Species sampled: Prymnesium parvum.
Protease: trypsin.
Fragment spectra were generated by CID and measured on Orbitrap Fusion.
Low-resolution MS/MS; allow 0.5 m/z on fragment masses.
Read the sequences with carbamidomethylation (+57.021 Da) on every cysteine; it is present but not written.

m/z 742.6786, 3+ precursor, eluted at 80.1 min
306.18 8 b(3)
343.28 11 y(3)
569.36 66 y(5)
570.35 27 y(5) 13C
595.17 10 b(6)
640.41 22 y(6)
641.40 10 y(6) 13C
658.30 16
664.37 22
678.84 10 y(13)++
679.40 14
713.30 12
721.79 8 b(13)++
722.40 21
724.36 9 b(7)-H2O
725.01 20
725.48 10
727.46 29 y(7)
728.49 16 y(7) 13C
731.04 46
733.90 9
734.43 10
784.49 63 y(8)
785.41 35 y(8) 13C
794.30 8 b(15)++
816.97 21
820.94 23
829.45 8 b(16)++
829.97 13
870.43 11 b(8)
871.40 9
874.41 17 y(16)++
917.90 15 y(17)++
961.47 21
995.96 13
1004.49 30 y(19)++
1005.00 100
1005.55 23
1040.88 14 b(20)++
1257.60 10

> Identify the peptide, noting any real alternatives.
- AFSSSDFKPSSDWGSAPEPVK 0.99

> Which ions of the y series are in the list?
y3, y5, y6, y7, y8, y13, y16, y17 and y19.

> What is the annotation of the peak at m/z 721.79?
Ion: b(13)++. m/z: 721.79. Corresponds to the first 13 residues (AFSSSDFKPSSDW), charge 2+.

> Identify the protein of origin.
ENTH domain-containing protein (AB1Y20_016550, A0AB34ID40), residues 385 to 405.